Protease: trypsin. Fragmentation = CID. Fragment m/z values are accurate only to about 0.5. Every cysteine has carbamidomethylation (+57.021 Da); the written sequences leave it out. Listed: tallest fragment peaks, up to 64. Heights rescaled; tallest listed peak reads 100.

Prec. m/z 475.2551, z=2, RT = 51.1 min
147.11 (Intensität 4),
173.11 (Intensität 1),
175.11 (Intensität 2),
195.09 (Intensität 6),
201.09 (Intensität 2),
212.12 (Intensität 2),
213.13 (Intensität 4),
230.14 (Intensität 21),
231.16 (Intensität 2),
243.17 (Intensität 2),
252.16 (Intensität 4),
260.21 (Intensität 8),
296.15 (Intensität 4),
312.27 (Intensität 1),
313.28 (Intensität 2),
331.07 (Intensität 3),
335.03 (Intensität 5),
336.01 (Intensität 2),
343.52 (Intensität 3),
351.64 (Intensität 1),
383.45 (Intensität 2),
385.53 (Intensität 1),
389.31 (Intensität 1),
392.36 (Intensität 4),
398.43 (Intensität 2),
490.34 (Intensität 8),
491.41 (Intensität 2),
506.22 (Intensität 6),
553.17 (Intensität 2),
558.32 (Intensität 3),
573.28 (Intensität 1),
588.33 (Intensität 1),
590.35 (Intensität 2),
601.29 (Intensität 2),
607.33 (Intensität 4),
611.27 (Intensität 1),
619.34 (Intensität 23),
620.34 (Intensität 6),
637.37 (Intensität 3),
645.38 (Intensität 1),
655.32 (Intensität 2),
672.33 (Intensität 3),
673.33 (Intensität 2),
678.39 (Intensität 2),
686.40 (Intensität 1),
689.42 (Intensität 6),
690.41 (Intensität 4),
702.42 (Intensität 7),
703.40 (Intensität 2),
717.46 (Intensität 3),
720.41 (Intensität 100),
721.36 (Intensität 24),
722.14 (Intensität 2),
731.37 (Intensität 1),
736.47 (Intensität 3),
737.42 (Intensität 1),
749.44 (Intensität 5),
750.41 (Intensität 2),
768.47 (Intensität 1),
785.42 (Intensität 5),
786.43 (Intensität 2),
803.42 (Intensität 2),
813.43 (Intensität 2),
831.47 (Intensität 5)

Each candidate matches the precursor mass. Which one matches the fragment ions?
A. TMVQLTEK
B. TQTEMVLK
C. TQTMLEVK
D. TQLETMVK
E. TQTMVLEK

B - TQTEMVLK. Per candidate, the matched b and y ions number 5 for A, 9 for B, 6 for C, 7 for D and 7 for E.

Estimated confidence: secure
Annotation:
720.41	y6+
721.36	y6+ isotope
619.34	y5+
230.14	b2+
260.21	y2+
490.34	y4+
702.42	y6-H2O+
620.34	y5+ isotope
831.47	y7-NH3+
785.42	b7-H2O+
213.13	b2-NH3+
147.11	y1+
331.07	b3+
672.33	b6-H2O+
803.42	b7+
212.12	b2-H2O+
491.41	y4+ isotope